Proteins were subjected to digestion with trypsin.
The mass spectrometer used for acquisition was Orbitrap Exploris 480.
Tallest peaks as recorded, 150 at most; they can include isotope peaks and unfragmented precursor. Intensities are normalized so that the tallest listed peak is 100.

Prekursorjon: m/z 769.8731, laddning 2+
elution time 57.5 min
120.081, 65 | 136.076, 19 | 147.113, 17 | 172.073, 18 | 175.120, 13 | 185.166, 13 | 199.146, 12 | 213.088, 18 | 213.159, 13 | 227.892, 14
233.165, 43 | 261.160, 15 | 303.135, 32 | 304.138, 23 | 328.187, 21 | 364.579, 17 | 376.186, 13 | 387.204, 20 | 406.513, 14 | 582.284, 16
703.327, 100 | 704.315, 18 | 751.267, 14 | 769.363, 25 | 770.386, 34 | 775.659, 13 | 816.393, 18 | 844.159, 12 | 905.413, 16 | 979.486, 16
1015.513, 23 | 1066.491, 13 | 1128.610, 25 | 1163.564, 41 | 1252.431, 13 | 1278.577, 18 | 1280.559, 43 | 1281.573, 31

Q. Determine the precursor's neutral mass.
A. 1537.732 Da, obtained as 2 × (m/z − 1.00728).

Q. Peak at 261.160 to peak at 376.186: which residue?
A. Taking the difference yields 115.026, in agreement with aspartate (D), residue mass 115.027.

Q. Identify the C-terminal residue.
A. K, that is, lysine.

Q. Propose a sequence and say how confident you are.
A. FLDPSYLPTNDEK - 99%

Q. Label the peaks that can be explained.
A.
- y1+, 147.113
- y6+, 703.327
- y7+, 816.393
- y8+, 979.486
- y9+, 1066.491
- y10+, 1163.564
- y10++, 582.284
- y11+, 1278.577
- b2+, 261.160
- b3+, 376.186
- a2+, 233.165
- DP internal, 213.088
- F immonium, 120.081
- Y immonium, 136.076

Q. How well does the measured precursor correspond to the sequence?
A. Calc. m/z 769.8723, error +1.0 ppm.

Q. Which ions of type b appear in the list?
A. b2 and b3.

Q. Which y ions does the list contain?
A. y1, y6, y7, y8, y9, y10 and y11.

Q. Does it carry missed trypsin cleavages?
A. Zero missed sites.